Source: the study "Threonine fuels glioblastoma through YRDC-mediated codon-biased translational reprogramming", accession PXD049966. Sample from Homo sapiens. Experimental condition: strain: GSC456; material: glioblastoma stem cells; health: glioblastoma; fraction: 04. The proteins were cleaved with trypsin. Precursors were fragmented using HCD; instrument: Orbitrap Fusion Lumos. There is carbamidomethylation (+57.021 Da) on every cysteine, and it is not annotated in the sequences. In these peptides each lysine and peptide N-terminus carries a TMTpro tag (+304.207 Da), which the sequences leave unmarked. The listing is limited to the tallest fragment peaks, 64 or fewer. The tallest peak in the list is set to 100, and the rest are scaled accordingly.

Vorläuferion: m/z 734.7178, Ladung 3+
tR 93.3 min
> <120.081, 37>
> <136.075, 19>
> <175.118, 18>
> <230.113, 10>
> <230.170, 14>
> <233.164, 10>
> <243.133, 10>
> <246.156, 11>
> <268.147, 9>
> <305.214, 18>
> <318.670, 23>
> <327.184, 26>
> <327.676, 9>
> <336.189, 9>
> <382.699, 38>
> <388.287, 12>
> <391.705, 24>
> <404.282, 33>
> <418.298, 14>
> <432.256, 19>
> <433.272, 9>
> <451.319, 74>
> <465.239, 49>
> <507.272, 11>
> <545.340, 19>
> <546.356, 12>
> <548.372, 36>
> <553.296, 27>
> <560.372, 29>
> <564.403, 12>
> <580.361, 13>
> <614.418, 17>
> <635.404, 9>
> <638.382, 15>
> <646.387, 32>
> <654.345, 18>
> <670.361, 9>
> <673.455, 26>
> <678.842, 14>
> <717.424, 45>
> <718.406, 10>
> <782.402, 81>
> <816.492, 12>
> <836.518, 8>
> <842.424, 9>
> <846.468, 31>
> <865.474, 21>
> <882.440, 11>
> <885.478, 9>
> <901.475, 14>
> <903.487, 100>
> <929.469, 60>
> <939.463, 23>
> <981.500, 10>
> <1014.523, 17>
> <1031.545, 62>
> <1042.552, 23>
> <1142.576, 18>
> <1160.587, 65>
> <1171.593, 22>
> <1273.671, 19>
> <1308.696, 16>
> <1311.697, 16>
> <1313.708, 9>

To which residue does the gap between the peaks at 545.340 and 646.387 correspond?
The step is 101.047; threonine (T) has residue mass 101.048 and matches it.

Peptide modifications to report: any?
Yes. What should be reported: oxidation on M2.

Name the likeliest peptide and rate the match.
{"TM(ox)TQFLEQGEATLSVAR": "99%"}

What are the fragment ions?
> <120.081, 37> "imm F"
> <136.075, 19> "?"
> <175.118, 18> "y1"
> <230.113, 10> "int. TQ"
> <230.170, 14> "?"
> <233.164, 10> "?"
> <243.133, 10> "int. LE"
> <246.156, 11> "y2"
> <268.147, 9> "?"
> <305.214, 18> "whole tag"
> <318.670, 23> "?"
> <327.184, 26> "?"
> <327.676, 9> "?"
> <336.189, 9> "?"
> <382.699, 38> "?"
> <388.287, 12> "?"
> <391.705, 24> "?"
> <404.282, 33> "?"
> <418.298, 14> "?"
> <432.256, 19> "y4"
> <433.272, 9> "?"
> <451.319, 74> "?"
> <465.239, 49> "?"
> <507.272, 11> "y10-H2O++"
> <545.340, 19> "y5"
> <546.356, 12> "?"
> <548.372, 36> "?"
> <553.296, 27> "b2"
> <560.372, 29> "?"
> <564.403, 12> "?"
> <580.361, 13> "?"
> <614.418, 17> "?"
> <635.404, 9> "?"
> <638.382, 15> "?"
> <646.387, 32> "y6"
> <654.345, 18> "b3"
> <670.361, 9> "?"
> <673.455, 26> "?"
> <678.842, 14> "?"
> <717.424, 45> "y7"
> <718.406, 10> "b4-CH4SO"
> <782.402, 81> "b4"
> <816.492, 12> "?"
> <836.518, 8> "?"
> <842.424, 9> "?"
> <846.468, 31> "y8"
> <865.474, 21> "b5-CH4SO"
> <882.440, 11> "?"
> <885.478, 9> "y9-H2O"
> <901.475, 14> "a5"
> <903.487, 100> "y9"
> <929.469, 60> "b5"
> <939.463, 23> "?"
> <981.500, 10> "?"
> <1014.523, 17> "y10-NH3"
> <1031.545, 62> "y10"
> <1042.552, 23> "b6"
> <1142.576, 18> "y11-H2O"
> <1160.587, 65> "y11"
> <1171.593, 22> "b7"
> <1273.671, 19> "y12"
> <1308.696, 16> "?"
> <1311.697, 16> "?"
> <1313.708, 9> "?"

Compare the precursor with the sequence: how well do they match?
The error is -0.3 ppm, given a calculated m/z of 734.7180.

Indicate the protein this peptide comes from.
Oxaloacetate tautomerase FAHD2B, mitochondrial (FAHD2B, Q6P2I3), residues 65 to 81; it is shared, with other genes numbering 1.

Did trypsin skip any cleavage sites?
There are none.